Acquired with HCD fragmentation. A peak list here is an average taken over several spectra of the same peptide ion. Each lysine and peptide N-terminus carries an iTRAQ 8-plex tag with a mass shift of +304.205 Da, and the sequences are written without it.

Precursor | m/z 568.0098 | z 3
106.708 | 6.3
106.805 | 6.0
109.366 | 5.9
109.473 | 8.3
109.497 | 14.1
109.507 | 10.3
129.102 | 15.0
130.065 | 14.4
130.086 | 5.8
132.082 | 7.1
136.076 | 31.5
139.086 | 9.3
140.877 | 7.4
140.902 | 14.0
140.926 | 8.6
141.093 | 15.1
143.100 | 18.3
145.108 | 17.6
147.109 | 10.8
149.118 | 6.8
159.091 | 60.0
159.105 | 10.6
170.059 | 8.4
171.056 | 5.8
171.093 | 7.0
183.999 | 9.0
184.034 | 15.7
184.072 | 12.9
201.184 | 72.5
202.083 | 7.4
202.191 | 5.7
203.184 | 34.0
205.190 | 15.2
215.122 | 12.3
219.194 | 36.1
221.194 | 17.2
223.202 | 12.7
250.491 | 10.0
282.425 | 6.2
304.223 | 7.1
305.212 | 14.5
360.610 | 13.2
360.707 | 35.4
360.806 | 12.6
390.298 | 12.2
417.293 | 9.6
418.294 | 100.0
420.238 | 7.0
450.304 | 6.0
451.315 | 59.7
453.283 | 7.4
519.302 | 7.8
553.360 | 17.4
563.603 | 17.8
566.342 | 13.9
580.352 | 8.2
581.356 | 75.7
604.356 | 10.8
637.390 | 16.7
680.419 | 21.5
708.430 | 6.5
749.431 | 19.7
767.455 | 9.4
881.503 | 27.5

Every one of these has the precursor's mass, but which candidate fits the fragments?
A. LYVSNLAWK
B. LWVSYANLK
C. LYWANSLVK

A, LYVSNLAWK. The matched b and y ions number 8 for A, 3 for B and 4 for C.

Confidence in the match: 99%
Assignments: 136.08 (immonium Y), 159.09 (immonium W), 184.07 (internal SN-H2O), 202.08 (internal SN), 305.21 (whole tag), 390.30 (a_1), 418.29 (b_1), 451.32 (y_1), 553.36 (a_2), 581.36 (b_2), 637.39 (y_2), 680.42 (b_3), 708.43 (y_3), 767.46 (b_4), 881.50 (b_5)